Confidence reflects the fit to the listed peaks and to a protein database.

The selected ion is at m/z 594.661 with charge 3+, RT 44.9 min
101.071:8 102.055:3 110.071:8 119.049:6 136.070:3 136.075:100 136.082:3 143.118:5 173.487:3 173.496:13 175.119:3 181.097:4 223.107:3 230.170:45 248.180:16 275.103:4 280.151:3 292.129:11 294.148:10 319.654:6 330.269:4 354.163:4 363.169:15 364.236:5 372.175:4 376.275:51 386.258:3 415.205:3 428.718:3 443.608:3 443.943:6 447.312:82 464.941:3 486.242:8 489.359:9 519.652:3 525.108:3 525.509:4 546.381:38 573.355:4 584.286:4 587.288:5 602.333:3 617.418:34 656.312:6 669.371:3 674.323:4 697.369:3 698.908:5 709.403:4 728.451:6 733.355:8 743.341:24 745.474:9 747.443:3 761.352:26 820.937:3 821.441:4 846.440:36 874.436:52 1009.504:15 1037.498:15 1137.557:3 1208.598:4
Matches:
1) RGSNATSSLYQAVAK[+229.1629] (high)
Mods: a TMT 6/10/11-plex tag on K15
Formula: C73[13C]4H129N22[15N]O25
Share of listed intensity explained: 76%
Cleavages seen: 11 of 14
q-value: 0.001
Order not fixed by the main ion series: R1-N4
Peak assignments: 376.275 [y1], 447.312 [y2], 546.381 [y3], 617.418 [y4], 745.474 [y5], 415.205 [b4], 486.242 [b5], 587.288 [b6], 294.148 [b6²⁺], 674.323 [b7], 761.352 [b8], 874.436 [b9], 1037.498 [b10], 728.451 [y5-NH3], 656.312 [b7-H2O], 743.341 [b8-H2O], 372.175 [b8-H2O²⁺], 428.718 [b9-H2O²⁺], 733.355 [a8], 846.440 [a9], 1009.504 [a10], 292.129 [int. YQ], 101.071 [imm(Q)], 136.075 [imm(Y)], 230.170 [intact tag]

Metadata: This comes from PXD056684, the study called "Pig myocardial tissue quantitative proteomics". Organism of origin: Sus scrofa domesticus. Digestion enzyme: trypsin. Mass spectrometer Orbitrap Fusion, fragmentation HCD.